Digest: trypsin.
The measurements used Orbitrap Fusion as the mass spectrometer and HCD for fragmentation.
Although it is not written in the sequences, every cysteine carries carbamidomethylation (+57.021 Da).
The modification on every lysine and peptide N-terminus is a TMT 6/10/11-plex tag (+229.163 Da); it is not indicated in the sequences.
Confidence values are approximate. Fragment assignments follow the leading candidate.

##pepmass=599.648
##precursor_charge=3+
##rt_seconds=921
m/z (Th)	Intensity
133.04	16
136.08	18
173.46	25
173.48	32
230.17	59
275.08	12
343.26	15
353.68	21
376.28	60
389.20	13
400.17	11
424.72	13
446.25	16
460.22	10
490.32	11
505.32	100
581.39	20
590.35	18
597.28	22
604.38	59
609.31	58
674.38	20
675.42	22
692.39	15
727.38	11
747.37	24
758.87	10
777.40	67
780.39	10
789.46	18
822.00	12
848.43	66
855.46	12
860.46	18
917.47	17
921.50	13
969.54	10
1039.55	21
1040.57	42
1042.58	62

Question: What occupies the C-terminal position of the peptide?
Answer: It is lysine (K).

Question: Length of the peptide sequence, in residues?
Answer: Residues: 12.

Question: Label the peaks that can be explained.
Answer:
376.28 → y1
505.32 → y2
604.38 → y3
675.42 → y4
789.46 → y5
446.25 → b2
609.31 → b3
777.40 → b5
848.43 → b6
275.08 → internal CN
400.17 → internal PAAC
133.04 → imm. C(cam)
136.08 → imm. Y
230.17 → whole tag

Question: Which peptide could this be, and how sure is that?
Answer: TDYPAACNAVEK
P(correct): 99%

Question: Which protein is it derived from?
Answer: glutamate-5-semialdehyde dehydrogenase (CHLRE_03g146527v5, A0A2K3DVH9), residues 453 to 464.

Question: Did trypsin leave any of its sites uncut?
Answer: No.

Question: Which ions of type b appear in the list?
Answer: b2, b3, b5 and b6.

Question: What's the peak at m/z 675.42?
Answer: mz=675.42; ion=y4; description=the last 4 residues (AVEK), charge 1+